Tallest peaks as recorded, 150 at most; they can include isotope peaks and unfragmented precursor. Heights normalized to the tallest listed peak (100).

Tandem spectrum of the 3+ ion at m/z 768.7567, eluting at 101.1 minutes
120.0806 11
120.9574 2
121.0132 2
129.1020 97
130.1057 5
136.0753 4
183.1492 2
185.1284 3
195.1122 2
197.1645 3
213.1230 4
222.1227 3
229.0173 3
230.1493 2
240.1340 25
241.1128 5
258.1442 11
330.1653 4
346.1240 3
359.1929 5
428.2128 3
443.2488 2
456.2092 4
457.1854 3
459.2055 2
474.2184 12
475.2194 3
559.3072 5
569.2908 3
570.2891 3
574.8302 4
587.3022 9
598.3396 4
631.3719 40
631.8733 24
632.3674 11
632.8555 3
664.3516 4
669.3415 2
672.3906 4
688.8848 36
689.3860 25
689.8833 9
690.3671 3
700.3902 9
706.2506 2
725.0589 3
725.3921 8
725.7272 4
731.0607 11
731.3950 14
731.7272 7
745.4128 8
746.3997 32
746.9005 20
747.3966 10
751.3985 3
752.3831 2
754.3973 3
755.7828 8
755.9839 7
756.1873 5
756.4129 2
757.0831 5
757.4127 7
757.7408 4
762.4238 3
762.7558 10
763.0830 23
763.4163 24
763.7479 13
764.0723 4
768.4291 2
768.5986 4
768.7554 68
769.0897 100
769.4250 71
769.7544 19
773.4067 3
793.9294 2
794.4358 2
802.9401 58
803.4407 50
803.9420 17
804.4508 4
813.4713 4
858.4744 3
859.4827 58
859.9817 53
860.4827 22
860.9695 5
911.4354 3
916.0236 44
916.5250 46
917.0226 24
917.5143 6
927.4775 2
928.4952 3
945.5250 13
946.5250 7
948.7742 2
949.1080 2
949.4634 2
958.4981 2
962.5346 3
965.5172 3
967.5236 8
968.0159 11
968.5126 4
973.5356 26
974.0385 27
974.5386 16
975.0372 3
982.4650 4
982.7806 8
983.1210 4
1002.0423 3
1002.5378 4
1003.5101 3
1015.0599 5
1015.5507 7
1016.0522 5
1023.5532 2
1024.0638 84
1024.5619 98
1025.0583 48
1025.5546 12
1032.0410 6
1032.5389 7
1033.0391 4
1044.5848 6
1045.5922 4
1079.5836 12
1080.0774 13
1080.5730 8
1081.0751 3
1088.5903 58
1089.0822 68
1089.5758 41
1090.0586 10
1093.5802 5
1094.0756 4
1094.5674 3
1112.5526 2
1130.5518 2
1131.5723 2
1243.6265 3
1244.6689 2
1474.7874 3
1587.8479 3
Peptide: KETDLLLDDSLVSIFGNRRL [0.99]
Modified residues: none
Elemental formula: C101H170N28O33
Calculated monoisotopic mass: 2303.2485 Da
Share of listed intensity explained: 74%
Cleavages seen: 11 of 19
Observed mass: 2303.248 Da
Order not shown by the fragments: V12-L20
Annotation: 120.0806 -> F immonium, 230.1493 -> a2, 240.1340 -> b2-H2O, 258.1442 -> b2, 330.1653 -> internal TDL, 346.1240 -> internal ETD, 359.1929 -> b3, 443.2488 -> internal TDLL, 456.2092 -> b4-H2O, 459.2055 -> internal ETDL, 474.2184 -> b4, 475.2194 -> b4 13C, 559.3072 -> a5, 569.2908 -> b5-H2O, 587.3022 -> b5, 598.3396 -> y5-NH3, 631.3719 -> y11^2, 631.8733 -> y11^2 13C, 672.3906 -> a6, 688.8848 -> y12^2, 689.3860 -> y12^2 13C, 689.8833 -> y12^2 13C2, 700.3902 -> b6, 745.4128 -> y6-NH3, 746.3997 -> y13^2, 746.9005 -> y13^2 13C, 747.3966 -> y13^2 13C2, 762.7558 -> precursor-H2O^3, 763.0830 -> precursor-NH3^3, 763.4163 -> precursor-NH3^3 13C, 763.7479 -> precursor-NH3^3 13C2, 768.7554 -> precursor^3, 769.0897 -> precursor^3 13C, 769.4250 -> precursor^3 13C2, 769.7544 -> precursor^3 13C3, 793.9294 -> y14-H2O^2, 794.4358 -> y14-H2O^2 13C, 802.9401 -> y14^2, 803.4407 -> y14^2 13C, 803.9420 -> y14^2 13C2, 804.4508 -> y14^2 13C3, 813.4713 -> b7, 859.4827 -> y15^2, 859.9817 -> y15^2 13C, 860.4827 -> y15^2 13C2, 916.0236 -> y16^2, 916.5250 -> y16^2 13C, 917.0226 -> y16^2 13C2, 928.4952 -> b8, 945.5250 -> y8-NH3, 946.5250 -> y8-NH3 13C, 973.5356 -> y17^2, 974.0385 -> y17^2 13C, 974.5386 -> y17^2 13C2, 975.0372 -> y17^2 13C3, 1015.0599 -> y18-H2O^2, 1024.0638 -> y18^2, 1024.5619 -> y18^2 13C, 1025.0583 -> y18^2 13C2, 1025.5546 -> y18^2 13C3, 1044.5848 -> y9-NH3, 1045.5922 -> y9-NH3 13C, 1079.5836 -> y19-H2O^2, 1080.0774 -> y19-H2O^2 13C, 1080.5730 -> y19-H2O^2 13C2, 1081.0751 -> y19-H2O^2 13C3, 1088.5903 -> y19^2, 1112.5526 -> b10-H2O, 1130.5518 -> b10, 1243.6265 -> b11, 1587.8479 -> y14-NH3

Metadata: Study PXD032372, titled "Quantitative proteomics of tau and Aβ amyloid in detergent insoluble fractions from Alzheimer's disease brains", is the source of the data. Sample source (organism): Homo sapiens. Sample conditions: material: frontal cortex; clinical group: Alzheimer's disease. The sample was digested using Lys-N. Peptides were fragmented with HCD and the spectra were recorded on Orbitrap Eclipse.